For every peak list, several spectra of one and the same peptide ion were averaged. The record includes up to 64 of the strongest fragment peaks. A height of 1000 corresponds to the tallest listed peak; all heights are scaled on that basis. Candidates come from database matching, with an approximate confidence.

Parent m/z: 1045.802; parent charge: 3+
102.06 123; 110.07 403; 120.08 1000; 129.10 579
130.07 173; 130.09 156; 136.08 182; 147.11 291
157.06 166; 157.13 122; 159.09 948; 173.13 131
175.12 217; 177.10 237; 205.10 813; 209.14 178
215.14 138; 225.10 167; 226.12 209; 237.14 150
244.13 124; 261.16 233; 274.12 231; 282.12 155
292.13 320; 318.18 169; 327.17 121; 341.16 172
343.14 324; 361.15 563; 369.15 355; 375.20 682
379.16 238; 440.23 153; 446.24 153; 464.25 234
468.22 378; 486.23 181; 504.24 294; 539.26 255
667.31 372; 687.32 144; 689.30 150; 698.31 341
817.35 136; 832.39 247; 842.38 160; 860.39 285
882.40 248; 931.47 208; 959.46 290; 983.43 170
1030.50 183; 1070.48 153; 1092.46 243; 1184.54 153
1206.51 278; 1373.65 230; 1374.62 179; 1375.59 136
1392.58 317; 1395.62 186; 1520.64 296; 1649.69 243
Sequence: FGSSISGSHVAIDDIEGAWNSSTQYEGGNK with a sodium ion in place of a proton (+21.982 Da) (unlocalised)
Assignment confidence: firm
Also possible: none in contention
Protein: Glutamine synthetase (glnA, P0A9C5) | Residues: 141-170
What each peak is: 102.06 immonium E; 110.07 immonium H; 120.08 immonium F; 129.10 y1-H2O; 130.09 y1-NH3; 136.08 immonium Y; 147.11 y1; 159.09 immonium W; 177.10 a2; 205.10 b2; 209.14 internal-HV-CO; 225.10 internal-SH; 237.14 internal-HV; 244.13 y2-NH3; 261.16 y2; 274.12 b3-H2O; 282.12 internal-GSH; 292.13 b3; 318.18 y3; 361.15 b4-H2O; 369.15 internal-SGSH; 375.20 y4; 379.16 b4; 687.32 b14²⁺; 689.30 y6; 817.35 y7; 832.39 a9; 842.38 b9-H2O; 860.39 b9; 931.47 a10; 959.46 b10; 1030.50 b11; 1092.46 y10; 1206.51 y11; 1373.65 b14; 1375.59 y12-NH3; 1392.58 y12; 1520.64 y14; 1649.69 y15

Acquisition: Organism of origin: Escherichia coli. The fragments were produced by HCD.